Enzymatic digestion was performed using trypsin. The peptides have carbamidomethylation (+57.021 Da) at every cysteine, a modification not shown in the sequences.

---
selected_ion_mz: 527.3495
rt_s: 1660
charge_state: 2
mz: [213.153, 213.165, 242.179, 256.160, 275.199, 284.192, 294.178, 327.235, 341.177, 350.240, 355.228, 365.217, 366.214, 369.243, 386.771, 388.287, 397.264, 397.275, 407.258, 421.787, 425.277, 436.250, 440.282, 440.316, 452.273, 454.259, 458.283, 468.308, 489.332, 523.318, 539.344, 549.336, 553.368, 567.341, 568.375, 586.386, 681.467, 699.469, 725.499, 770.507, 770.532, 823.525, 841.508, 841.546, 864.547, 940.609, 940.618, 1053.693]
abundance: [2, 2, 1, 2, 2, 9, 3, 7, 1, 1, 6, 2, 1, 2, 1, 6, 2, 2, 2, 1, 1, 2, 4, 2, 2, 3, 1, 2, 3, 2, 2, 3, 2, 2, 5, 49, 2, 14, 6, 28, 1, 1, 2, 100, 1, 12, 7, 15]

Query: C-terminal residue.
That is lysine (K).

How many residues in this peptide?
10 amino acid residues.

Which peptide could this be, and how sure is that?
LVAALPTIKK
Confidence: 99%

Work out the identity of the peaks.
841.546 is y8 | 586.386 is y5 | 770.507 is y7 | 1053.693 is p | 699.469 is y6 | 284.192 is b3 | 327.235 is a4 | 940.618 is y9 | 355.228 is b4 | 388.287 is y3 | 568.375 is y5-H2O | 440.282 is int(PTIK) | 489.332 is y4 | 681.467 is y6-H2O | 440.316 is a5 | 213.153 is b2 | 468.308 is b5 | 823.525 is y8-H2O | 350.240 is y6(2+)

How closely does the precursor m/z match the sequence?
Against the calculated m/z of 527.3552, the error is -10.7 ppm.

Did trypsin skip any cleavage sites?
1 altogether: after K9.

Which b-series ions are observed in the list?
b2, b3, b4 and b5.

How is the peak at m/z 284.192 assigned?
The ion observed at m/z 284.192 is b3. It represents the first 3 residues (LVA), charge 1+.